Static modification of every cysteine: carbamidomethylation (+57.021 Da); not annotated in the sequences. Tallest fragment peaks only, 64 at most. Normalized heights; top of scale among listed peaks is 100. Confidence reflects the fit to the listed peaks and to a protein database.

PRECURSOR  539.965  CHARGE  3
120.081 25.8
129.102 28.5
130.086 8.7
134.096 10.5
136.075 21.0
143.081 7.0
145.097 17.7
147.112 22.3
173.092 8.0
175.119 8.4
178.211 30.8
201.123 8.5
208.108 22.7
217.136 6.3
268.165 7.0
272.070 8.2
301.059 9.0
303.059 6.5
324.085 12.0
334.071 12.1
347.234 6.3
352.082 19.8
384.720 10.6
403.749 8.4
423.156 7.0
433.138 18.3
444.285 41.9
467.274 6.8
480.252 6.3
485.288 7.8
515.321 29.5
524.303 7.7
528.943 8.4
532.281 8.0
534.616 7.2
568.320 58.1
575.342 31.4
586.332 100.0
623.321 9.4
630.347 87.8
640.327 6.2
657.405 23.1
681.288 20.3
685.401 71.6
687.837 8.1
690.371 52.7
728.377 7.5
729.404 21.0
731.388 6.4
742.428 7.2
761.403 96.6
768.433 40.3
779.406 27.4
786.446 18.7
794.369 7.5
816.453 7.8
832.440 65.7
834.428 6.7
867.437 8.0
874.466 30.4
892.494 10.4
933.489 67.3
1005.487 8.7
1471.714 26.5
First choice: RNLTTVTAADLDTVK - almost certain
Modified residues: none | Explained intensity: 54% | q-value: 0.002 | Specificity: one end was not made by the enzyme | Residues whose order the peaks leave open: N2-T4, L11-D12, T13-V14
Marked peaks: y1 (147.112), y3 (347.234), y5 (575.342), y6 (690.371), y7 (761.403), y8 (832.440), y9 (933.489), y14^2 (731.388), b4 (485.288), b5 (586.332), b6 (685.401), b7 (786.446), y1-H2O (129.102), y1-NH3 (130.086), b4-H2O (467.274), b5-H2O (568.320), b7-H2O (768.433), b7-H2O^2 (384.720), a6 (657.405), internal-AA (143.081), internal-TA-CO (145.097), internal-TA (173.092), internal-TV (201.123)

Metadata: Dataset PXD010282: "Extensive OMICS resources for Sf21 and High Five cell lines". The study's record names Spodoptera frugiperda and Trichoplusia ni. Digestion was done with trypsin. Fragment m/z values are singly charged equivalents where a charge could be assigned, and as recorded otherwise.